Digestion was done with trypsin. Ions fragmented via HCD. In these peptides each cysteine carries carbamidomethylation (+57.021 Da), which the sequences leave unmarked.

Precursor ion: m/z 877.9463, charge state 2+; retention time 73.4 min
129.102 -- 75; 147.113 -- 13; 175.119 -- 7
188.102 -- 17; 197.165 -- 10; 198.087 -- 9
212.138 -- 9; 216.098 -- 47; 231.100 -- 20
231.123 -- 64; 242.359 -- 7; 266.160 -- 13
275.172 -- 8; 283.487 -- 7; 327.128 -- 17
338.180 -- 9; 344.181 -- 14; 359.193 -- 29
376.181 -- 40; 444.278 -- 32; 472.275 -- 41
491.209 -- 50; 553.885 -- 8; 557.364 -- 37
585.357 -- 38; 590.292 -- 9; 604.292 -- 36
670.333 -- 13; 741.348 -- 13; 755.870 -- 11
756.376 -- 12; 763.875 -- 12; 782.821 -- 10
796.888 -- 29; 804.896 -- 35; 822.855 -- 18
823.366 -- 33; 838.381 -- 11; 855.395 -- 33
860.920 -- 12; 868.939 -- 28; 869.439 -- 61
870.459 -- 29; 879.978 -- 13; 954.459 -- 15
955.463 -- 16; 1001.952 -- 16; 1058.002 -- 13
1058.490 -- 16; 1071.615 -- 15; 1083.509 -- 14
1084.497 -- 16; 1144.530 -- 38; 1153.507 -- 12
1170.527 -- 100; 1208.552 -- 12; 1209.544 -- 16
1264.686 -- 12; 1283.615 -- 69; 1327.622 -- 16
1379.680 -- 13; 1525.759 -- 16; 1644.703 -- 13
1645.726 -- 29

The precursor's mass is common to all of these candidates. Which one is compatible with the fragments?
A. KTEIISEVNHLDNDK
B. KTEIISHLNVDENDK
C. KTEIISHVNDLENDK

A: KTEIISEVNHLDNDK.

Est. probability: 0.99
Assignments: 129.102 y1-H2O, 147.113 y1, 212.138 b2-H2O, 344.181 internal TEI, 359.193 b3, 376.181 y3, 444.278 a4, 472.275 b4, 491.209 y4, 557.364 a5, 585.357 b5, 604.292 y5, 741.348 y6, 804.896 b14++, 855.395 y7, 868.939 precursor-H2O++, 869.439 precursor-NH3++, 954.459 y8, 955.463 y8 iso1, 1083.509 y9, 1153.507 y10-NH3, 1170.527 y10, 1264.686 b11, 1283.615 y11, 1379.680 y12-NH3, 1525.759 y13